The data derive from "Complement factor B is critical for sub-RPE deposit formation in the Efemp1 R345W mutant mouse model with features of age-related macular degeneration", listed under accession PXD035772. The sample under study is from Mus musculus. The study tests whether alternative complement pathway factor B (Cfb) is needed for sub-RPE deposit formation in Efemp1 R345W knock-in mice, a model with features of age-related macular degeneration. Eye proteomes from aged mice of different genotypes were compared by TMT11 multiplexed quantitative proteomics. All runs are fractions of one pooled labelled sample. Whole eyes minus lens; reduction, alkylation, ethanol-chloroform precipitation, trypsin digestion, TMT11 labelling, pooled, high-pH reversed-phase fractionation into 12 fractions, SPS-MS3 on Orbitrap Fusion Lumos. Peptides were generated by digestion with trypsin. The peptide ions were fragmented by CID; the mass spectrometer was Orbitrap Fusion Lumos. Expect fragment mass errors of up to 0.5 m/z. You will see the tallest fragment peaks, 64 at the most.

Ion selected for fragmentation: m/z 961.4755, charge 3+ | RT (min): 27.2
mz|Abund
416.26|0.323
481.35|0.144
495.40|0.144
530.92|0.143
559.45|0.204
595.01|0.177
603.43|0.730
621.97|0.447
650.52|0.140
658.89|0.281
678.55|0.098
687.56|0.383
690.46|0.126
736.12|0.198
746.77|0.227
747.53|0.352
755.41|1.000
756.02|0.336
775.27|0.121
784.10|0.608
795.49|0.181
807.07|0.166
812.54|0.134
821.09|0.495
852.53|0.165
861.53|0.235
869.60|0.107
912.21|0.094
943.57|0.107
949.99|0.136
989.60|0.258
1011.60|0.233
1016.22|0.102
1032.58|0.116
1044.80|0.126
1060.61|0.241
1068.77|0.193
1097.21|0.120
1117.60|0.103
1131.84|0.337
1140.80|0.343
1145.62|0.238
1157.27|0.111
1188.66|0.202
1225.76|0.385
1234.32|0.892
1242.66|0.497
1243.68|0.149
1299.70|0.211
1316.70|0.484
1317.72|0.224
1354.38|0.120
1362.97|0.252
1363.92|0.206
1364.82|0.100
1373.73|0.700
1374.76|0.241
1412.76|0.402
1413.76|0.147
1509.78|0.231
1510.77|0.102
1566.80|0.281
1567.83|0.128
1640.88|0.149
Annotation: [(603.43, "y4"), (690.46, "y5 +S"), (747.53, "y6 +G"), (861.53, "y7 +N"), (1032.58, "y9 +GN"), (1145.62, "y10 +P(ox)"), (1242.66, "y11 +P"), (621.97, "y11++"), (1299.70, "y12 +G"), (650.52, "y12++"), (1412.76, "y13 +P(ox)"), (1509.78, "y14 +P"), (755.41, "y14++"), (1566.80, "y15 +G"), (784.10, "y15++"), (912.21, "y18++ +GAQ"), (1016.22, "y20++ +HA"), (1044.80, "y21++ +G"), (1157.27, "y23++ +PQ"), (1234.32, "y25++ +PG"), (416.26, "b2 +(tmt)-GE"), (795.49, "b6"), (852.53, "b7 +G"), (989.60, "b8 +H"), (1060.61, "b9 +A"), (530.92, "b9++"), (1117.60, "b10 +G"), (559.45, "b10++"), (1188.66, "b11 +A"), (595.01, "b11++"), (1316.70, "b12 +Q"), (658.89, "b12++"), (1373.73, "b13 +G"), (687.56, "b13++"), (736.12, "b14++ +P"), (1640.88, "b16 +P(ox)G"), (821.09, "b16++"), (869.60, "b17++ +P"), (1011.60, "b20++ +P(ox)GN"), (1068.77, "b21++ +N"), (1097.21, "b22++ +G"), (1140.80, "b23++ +S"), (1225.76, "b25++ +P(ox)G"), (678.55, "b13-H2O++"), (495.40, "b8++ or b3-H2O"), (1243.68, "y11 isotope"), (1317.72, "b12 isotope"), (1374.76, "b13 isotope"), (1413.76, "y13 isotope"), (1510.77, "y14 isotope"), (1567.83, "y15 isotope")]
Proposed peptide: (tmt)-GEPGPQGHAGAQGPP(ox)GPP(ox)GNNGSP(ox)GGK(tmt) 75%
Measured neutral mass: 2881.405 Da